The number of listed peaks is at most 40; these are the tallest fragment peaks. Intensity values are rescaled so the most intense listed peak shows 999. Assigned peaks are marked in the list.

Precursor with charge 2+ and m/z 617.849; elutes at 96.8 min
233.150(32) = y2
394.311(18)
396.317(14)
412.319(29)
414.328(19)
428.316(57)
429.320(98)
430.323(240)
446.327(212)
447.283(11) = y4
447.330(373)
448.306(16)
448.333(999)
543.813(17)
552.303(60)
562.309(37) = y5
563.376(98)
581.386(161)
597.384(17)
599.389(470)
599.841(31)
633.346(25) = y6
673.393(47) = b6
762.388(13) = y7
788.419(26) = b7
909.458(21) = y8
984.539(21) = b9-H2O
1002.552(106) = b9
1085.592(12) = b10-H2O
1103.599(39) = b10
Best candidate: VLLFEADTITL, 90%
PTMs: none | Formula: C58H95N11O18 | Source protein: Nuclear receptor coactivator 4 (NCOA4, Q13772) | Residues: 137-147 | Precursor neutral mass: 1233.683 Da | Order not fixed by the main ion series: V1-L3, T8-I9

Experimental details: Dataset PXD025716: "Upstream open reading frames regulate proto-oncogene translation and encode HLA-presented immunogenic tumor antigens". This sample is of Homo sapiens origin. Sample details: material: CD34-enriched hematopoietic progenitor cells from mobilized blood; clinical group: benign (no hematological malignancy); extract: HLA class I peptides (W6/32 immunoaffinity); method: nano-LC-MS/MS, Orbitrap Fusion Lumos, CID, positive. Undigested sample; no protease applied. Fragmentation was carried out by CID.